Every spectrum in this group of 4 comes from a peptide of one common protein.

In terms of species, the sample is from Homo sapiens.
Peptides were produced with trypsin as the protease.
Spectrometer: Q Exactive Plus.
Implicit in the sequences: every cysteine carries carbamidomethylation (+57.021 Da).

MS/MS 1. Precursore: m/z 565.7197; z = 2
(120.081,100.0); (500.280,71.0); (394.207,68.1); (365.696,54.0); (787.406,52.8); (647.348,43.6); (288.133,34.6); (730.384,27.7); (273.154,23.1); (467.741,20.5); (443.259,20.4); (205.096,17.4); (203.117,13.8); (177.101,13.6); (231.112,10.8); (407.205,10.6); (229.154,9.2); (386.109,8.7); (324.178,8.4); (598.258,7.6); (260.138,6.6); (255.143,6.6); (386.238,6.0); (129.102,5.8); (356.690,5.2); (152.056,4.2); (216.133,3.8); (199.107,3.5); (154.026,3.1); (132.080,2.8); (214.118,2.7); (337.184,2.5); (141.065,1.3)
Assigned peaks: 598.258 (y6), 205.096 (b2), 386.109 (b3), 129.102 (y1-H2O), 216.133 (y2-H3PO4), 273.154 (y3-H3PO4), 386.238 (y4-H3PO4), 443.259 (y5-H3PO4), 500.280 (y6-H3PO4), 647.348 (y7-H3PO4), 324.178 (y7-H3PO4²⁺), 288.133 (b3-H3PO4), 177.101 (a2), 120.081 (Imm-F)
Peptide candidates:
- FGT(+79.97)FGGLGS(+79.97)K (0.99)

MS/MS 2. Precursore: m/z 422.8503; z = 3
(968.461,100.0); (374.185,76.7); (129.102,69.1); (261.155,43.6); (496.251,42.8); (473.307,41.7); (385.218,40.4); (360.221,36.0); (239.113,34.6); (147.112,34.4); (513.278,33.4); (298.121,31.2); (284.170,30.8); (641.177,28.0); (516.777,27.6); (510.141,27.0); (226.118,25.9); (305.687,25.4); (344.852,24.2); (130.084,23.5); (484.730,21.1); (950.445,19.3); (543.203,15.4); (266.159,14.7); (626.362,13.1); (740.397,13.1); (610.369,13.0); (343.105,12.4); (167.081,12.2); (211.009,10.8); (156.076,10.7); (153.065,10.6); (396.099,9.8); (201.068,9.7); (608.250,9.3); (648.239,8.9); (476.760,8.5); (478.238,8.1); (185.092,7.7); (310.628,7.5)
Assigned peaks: 147.112 (y1), 284.170 (y2), 385.218 (y3), 513.278 (y4), 626.362 (y5), 740.397 (y6), 396.099 (b3), 641.177 (b5), 129.102 (y1-H2O), 130.084 (y1-NH3), 266.159 (y2-H2O), 496.251 (y4-NH3), 298.121 (b3-H3PO4), 543.203 (b5-H3PO4), 510.141 (internal PS(+79.97)MN)
Peptide candidates:
- MPS(+79.97)MNIQTHK (0.99)

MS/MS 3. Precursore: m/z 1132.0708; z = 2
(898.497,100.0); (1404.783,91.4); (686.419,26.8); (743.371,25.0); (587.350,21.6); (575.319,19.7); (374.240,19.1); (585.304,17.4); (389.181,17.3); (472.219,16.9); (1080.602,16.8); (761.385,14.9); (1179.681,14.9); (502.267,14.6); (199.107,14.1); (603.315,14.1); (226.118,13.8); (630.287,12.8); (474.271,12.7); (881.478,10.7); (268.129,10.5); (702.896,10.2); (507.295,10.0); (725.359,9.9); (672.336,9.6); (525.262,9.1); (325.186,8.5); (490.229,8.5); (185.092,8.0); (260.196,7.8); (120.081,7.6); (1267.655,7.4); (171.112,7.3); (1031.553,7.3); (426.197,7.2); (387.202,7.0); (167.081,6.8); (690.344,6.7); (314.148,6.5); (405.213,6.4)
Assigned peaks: 260.196 (y2), 374.240 (y3), 587.350 (y5), 686.419 (y6), 898.497 (y8), 199.107 (b2), 490.229 (b5), 603.315 (b6), 690.344 (b7), 761.385 (b8), 881.478 (y8-NH3), 1080.602 (y10-H3PO4), 1179.681 (y11-H3PO4), 1404.783 (y13-H3PO4), 702.896 (y13-H3PO4²⁺), 268.129 (b3-H2O), 472.219 (b5-H2O), 585.304 (b6-H2O), 672.336 (b7-H2O), 743.371 (b8-H2O), 1267.655 (b13-H3PO4), 171.112 (a2), 575.319 (a6), 167.081 (internal PS-H2O), 185.092 (internal PS), 226.118 (internal PQ), 325.186 (internal PQV), 389.181 (internal PSFG), 405.213 (internal SFGI), 426.197 (internal PDVN), 502.267 (internal PSFGI), 525.262 (internal PDVNV), 120.081 (Imm-F)
Peptide candidates:
- TPSFGISAPQVS(+79.97)IPDVNVNLK (0.99)

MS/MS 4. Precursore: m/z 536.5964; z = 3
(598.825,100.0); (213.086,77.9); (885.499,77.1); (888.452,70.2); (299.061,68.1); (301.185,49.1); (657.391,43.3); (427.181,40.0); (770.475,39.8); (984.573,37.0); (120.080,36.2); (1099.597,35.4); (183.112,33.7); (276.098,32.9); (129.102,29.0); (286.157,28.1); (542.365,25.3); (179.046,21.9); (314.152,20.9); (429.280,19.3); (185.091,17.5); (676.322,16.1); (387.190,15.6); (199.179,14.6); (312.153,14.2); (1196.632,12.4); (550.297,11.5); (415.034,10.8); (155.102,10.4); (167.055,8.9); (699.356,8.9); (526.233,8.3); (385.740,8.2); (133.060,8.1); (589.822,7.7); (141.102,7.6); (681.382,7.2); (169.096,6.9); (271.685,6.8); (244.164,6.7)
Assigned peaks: 244.164 (y2), 301.185 (y3), 429.280 (y4), 542.365 (y5), 271.685 (y5²⁺), 657.391 (y6), 770.475 (y7), 385.740 (y7²⁺), 885.499 (y8), 984.573 (y9), 1099.597 (y10), 550.297 (y10²⁺), 1196.632 (y11), 598.825 (y11²⁺), 129.102 (y1-H2O), 589.822 (y11-H2O²⁺), 314.152 (b3-H3PO4), 526.233 (b5-H3PO4), 185.091 (internal PD-CO), 213.086 (internal PD), 312.153 (internal PDV), 427.181 (internal PDVD)
Peptide candidates:
- MS(+79.97)LPDVDLDLKGPK (0.99)

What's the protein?
Neuroblast differentiation-associated protein AHNAK (AHNAK, Q09666).